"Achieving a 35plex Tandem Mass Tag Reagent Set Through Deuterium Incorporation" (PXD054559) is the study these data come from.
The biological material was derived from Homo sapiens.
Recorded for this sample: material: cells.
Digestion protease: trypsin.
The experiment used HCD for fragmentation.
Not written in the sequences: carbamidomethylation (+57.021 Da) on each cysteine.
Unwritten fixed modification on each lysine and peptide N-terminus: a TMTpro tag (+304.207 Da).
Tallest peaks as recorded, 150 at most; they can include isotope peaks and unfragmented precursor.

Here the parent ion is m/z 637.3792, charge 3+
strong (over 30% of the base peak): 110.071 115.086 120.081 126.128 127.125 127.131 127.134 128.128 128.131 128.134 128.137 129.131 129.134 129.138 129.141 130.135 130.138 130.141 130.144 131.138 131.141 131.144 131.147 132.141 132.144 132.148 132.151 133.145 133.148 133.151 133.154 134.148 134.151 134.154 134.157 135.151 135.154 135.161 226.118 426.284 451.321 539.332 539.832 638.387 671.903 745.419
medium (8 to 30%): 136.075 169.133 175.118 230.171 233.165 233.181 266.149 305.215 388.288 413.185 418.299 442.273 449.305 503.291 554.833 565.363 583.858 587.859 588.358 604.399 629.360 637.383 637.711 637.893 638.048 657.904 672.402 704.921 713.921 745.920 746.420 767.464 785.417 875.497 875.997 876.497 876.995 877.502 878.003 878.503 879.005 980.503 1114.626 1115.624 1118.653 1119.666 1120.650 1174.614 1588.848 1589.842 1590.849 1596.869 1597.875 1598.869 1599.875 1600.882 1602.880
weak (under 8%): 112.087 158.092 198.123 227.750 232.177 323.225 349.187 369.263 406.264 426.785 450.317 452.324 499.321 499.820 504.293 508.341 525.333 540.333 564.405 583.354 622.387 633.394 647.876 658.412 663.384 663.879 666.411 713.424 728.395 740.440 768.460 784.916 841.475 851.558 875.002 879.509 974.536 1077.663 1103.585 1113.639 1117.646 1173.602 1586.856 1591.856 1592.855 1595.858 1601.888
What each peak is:
immonium R-NH3: 112.09
reporter: 126.13
reporter: 127.13
reporter: 127.13
reporter: 127.13
reporter: 128.13
reporter: 128.13
reporter: 128.13
reporter: 128.14
reporter: 129.13
reporter: 129.13
reporter: 129.14
reporter: 129.14
reporter: 130.14
reporter: 130.14
reporter: 130.14
reporter: 130.14
reporter: 131.14
reporter: 131.14
reporter: 131.14
reporter: 131.15
reporter: 132.14
reporter: 132.14
reporter: 132.15
reporter: 132.15
reporter: 133.15
reporter: 133.15
reporter: 133.15
reporter: 133.15
reporter: 134.15
reporter: 134.15
reporter: 134.15
reporter: 134.16
reporter: 135.15
reporter: 135.15
reporter: 135.16
y1-NH3: 158.09
y1: 175.12
whole tag: 305.22
b1 2+: 369.26
y5: 503.29
y5 iso1: 504.29
b5 2+: 583.35
b5 2+ iso1: 583.86
y7-NH3: 728.40
y7: 745.42
y7 iso1: 746.42
y11: 1173.60
Best candidate: KAEIDIEAISGR, 0.90
Mods: only the fixed ones
Monoisotopic mass: 1909.1130 Da
Explained intensity: 66%
Backbone bonds with an ion: 4 of 11
Protein: Chromodomain-helicase-DNA-binding protein 9 (CHD9, Q3L8U1)
Residues: 1429-1440
Taxon: Homo sapiens
Precursor neutral mass: 1909.116 Da